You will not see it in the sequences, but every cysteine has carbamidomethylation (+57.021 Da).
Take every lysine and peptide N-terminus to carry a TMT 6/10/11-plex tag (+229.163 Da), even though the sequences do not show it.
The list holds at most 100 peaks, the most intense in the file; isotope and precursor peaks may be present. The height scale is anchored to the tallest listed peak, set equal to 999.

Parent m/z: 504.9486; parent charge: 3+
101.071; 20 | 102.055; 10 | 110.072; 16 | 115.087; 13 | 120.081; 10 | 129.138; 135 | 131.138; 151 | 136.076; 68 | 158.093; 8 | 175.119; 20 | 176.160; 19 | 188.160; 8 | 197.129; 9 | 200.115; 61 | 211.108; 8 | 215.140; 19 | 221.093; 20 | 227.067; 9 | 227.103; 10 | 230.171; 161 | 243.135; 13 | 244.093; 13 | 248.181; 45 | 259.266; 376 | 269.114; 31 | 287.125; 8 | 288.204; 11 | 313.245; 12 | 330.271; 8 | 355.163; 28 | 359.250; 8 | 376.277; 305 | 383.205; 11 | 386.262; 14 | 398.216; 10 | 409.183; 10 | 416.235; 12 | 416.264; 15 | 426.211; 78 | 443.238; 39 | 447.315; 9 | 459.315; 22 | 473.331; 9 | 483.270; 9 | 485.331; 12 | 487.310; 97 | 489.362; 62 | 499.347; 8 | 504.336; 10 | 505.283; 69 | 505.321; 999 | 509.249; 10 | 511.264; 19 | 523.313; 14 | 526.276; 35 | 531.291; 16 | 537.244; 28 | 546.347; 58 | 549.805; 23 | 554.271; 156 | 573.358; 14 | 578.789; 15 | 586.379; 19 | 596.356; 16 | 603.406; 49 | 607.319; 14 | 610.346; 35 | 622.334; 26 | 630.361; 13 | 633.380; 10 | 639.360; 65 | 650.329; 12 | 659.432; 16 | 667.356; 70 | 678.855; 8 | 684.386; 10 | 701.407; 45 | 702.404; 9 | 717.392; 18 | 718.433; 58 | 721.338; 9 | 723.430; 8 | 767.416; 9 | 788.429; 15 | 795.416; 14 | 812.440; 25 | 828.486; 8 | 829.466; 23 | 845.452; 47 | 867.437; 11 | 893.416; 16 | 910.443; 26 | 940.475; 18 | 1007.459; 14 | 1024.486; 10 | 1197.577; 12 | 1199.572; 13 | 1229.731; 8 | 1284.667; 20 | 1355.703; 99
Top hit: HEEAVN[Deamidated]NIK
P(correct): 90%
Other possibilities: nothing close
Chemical formula: C60[13C]8H111N15[15N]2O21
Theoretical neutral mass: 1511.8350 Da
Mass error: -7.2 ppm
Cleavages seen: 4 of 8
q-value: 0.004
Source protein: tRNA 5-hydroxyuridine methyltransferase (trmR, O32036)
Position in protein: 91-99
Taxon: Bacillus subtilis
Stretches of unproven order: H1-V5
Fragment ions: 102.06 imm. E; 110.07 imm. H; 129.14 tag reporter; 131.14 tag reporter; 230.17 intact tag; 359.25 y1-NH3; 376.28 y1; 398.22 b5^2; 489.36 y2; 586.38 y3-NH3; 603.41 y3; 701.41 y4-NH3; 702.40 y4-NH3 13C; 718.43 y4; 795.42 b5; 893.42 b6-NH3; 910.44 b6; 1007.46 b7-NH3; 1024.49 b7

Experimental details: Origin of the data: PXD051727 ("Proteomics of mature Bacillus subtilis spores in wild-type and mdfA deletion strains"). The sample was obtained from Bacillus subtilis PY79. Sample details: strain: PY79; material: mature spores; extract: high pH reversed-phase peptide fraction; fraction: 1. Proteolysis: trypsin. Recorded on Orbitrap Fusion.